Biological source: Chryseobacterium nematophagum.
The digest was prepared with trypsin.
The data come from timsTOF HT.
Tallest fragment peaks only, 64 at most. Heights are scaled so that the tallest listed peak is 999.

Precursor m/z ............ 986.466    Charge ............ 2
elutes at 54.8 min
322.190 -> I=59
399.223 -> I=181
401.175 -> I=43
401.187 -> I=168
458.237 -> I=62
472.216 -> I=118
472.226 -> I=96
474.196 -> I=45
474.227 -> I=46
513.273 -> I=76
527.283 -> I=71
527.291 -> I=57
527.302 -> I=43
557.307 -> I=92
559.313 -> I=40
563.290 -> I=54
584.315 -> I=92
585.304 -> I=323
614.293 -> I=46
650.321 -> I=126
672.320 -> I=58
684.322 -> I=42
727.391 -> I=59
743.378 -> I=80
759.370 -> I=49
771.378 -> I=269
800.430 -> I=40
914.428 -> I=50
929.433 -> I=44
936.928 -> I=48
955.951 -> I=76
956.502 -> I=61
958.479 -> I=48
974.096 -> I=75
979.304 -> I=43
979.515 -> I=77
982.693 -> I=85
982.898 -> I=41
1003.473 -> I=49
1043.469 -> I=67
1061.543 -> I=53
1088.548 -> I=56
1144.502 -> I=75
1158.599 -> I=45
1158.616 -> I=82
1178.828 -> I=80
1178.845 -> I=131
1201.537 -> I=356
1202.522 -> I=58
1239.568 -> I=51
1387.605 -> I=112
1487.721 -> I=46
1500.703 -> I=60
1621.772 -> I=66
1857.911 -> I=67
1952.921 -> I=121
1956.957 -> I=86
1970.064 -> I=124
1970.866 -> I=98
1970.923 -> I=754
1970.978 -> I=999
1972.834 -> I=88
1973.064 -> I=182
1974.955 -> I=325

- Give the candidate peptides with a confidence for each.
  VWDALWGTETYSEWTK
Estimated confidence: 99%

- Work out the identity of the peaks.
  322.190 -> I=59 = ?
399.223 -> I=181 = ?
401.175 -> I=43 = ?
401.187 -> I=168 = b3
458.237 -> I=62 = internal LWGT
472.216 -> I=118 = b4
472.226 -> I=96 = ?
474.196 -> I=45 = internal WGTE
474.227 -> I=46 = ?
513.273 -> I=76 = ?
527.283 -> I=71 = ?
527.291 -> I=57 = ?
527.302 -> I=43 = ?
557.307 -> I=92 = a5
559.313 -> I=40 = ?
563.290 -> I=54 = y4
584.315 -> I=92 = ?
585.304 -> I=323 = b5
614.293 -> I=46 = ?
650.321 -> I=126 = y5
672.320 -> I=58 = ?
684.322 -> I=42 = ?
727.391 -> I=59 = ?
743.378 -> I=80 = ?
759.370 -> I=49 = ?
771.378 -> I=269 = b6
800.430 -> I=40 = ?
914.428 -> I=50 = y7
929.433 -> I=44 = b8
936.928 -> I=48 = y15^2
955.951 -> I=76 = ?
956.502 -> I=61 = ?
958.479 -> I=48 = ?
974.096 -> I=75 = ?
979.304 -> I=43 = ?
979.515 -> I=77 = ?
982.693 -> I=85 = ?
982.898 -> I=41 = ?
1003.473 -> I=49 = ?
1043.469 -> I=67 = y8
1061.543 -> I=53 = ?
1088.548 -> I=56 = ?
1144.502 -> I=75 = y9
1158.599 -> I=45 = ?
1158.616 -> I=82 = ?
1178.828 -> I=80 = ?
1178.845 -> I=131 = ?
1201.537 -> I=356 = y10
1202.522 -> I=58 = ?
1239.568 -> I=51 = ?
1387.605 -> I=112 = y11
1487.721 -> I=46 = ?
1500.703 -> I=60 = y12
1621.772 -> I=66 = ?
1857.911 -> I=67 = ?
1952.921 -> I=121 = ?
1956.957 -> I=86 = ?
1970.064 -> I=124 = ?
1970.866 -> I=98 = ?
1970.923 -> I=754 = ?
1970.978 -> I=999 = ?
1972.834 -> I=88 = ?
1973.064 -> I=182 = ?
1974.955 -> I=325 = ?

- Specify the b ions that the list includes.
  b3, b4, b5, b6 and b8.

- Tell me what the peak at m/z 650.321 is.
  The peak at m/z 650.321 is y5: the last 5 residues (SEWTK), charge 1+.